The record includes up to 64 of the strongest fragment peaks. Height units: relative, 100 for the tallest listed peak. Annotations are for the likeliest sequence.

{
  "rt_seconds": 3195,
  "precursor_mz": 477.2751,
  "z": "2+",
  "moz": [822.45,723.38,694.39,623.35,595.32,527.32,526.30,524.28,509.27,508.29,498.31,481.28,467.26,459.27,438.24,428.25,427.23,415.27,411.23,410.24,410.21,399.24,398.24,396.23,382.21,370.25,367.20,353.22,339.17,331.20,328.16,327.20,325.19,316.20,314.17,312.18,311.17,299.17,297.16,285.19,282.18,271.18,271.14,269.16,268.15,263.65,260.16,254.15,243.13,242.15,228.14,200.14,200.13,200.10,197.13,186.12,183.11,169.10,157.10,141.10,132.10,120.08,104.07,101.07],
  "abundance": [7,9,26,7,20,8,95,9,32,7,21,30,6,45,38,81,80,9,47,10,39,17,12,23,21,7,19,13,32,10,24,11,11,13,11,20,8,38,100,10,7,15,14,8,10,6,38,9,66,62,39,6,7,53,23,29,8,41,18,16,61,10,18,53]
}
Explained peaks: 132.10 [y1+ +L], 260.16 [y2+ +Q], 331.20 [y3+ +A], 428.25 [y4+ +P], 527.32 [y5+ +V], 157.10 [b2+ +VG], 228.14 [b3+ +A], 299.17 [b4+ +A], 427.23 [b5+ +Q], 526.30 [b6+ +V], 623.35 [b7+ +P], 694.39 [b8+ +A], 822.45 [b9+ +Q], 242.15 [y2-H2O+], 243.13 [y2-NH3+], 314.17 [y3-NH3+], 410.24 [y4-H2O+], 411.23 [y4-NH3+], 410.21 [b5-NH3+], 508.29 [b6-H2O+], 509.27 [b6-NH3+], 200.14 [a3+], 271.18 [a4+], 399.24 [a5+], 498.31 [a6+], 141.10 [internal PA-CO], 169.10 [internal PA], 197.13 [internal VP], 200.10 [internal AQ], 271.14 [internal AAQ], 297.16 [internal PAQ], 325.19 [internal QVP], 328.16 [internal GAAQ], 396.23 [internal AQVP], 101.07 [imm(Q)]
Leading candidate: VGAAQVPAQL
Certainty: 99%
Calculated monoisotopic mass: 952.5342 Da | Precursor error: +1.5 ppm | Bond coverage: 8 of 9 | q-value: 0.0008 | Protein match: Monocyte differentiation antigen CD14 (CD14, P08571) | Location: 96-105 | Species: Homo sapiens | Precursor neutral mass: 952.536 Da | Residues whose order the peaks leave open: V1-G2

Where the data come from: Taxon: Homo sapiens. Recorded for this sample: method: Orbitrap Fusion Lumos, chymotrypsin digest, EThcD. Protein cleavage by chymotrypsin. Fragmentation by HCD.